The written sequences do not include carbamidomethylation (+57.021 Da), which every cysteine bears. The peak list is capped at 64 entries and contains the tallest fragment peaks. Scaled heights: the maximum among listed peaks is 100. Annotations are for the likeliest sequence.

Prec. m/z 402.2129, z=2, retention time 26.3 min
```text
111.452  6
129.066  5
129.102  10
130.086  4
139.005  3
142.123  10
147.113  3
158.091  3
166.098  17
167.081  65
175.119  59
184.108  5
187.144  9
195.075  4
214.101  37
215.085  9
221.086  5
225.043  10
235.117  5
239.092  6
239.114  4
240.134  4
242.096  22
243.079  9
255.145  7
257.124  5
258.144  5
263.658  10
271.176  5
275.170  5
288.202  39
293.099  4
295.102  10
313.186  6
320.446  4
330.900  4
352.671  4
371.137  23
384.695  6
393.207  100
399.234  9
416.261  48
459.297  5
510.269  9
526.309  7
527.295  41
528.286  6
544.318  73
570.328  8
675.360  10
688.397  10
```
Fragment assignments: y1 at 175.119, y2 at 288.202, y3 at 416.261, y4 at 544.318, y5 at 675.360, y1-NH3 at 158.091, y2-NH3 at 271.176, y3-NH3 at 399.234, y4-H2O at 526.309, y4-NH3 at 527.295, b2-H2O at 242.096, b2-NH3 at 243.079, b3-NH3 at 371.137, precursor-H2O(2+) at 393.207, int(QQ) at 257.124
Top candidate: QMQQIR (confidence 0.99)
Formula: C32H58N12O10S | Calculated mass: 802.4120 Da | Explained intensity: 58% | Backbone bonds with an ion: 5 of 5 | Observed mass: 802.411 Da

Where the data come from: The sample derives from Homo sapiens. The proteins had been digested by trypsin. Precursor fragmentation: HCD.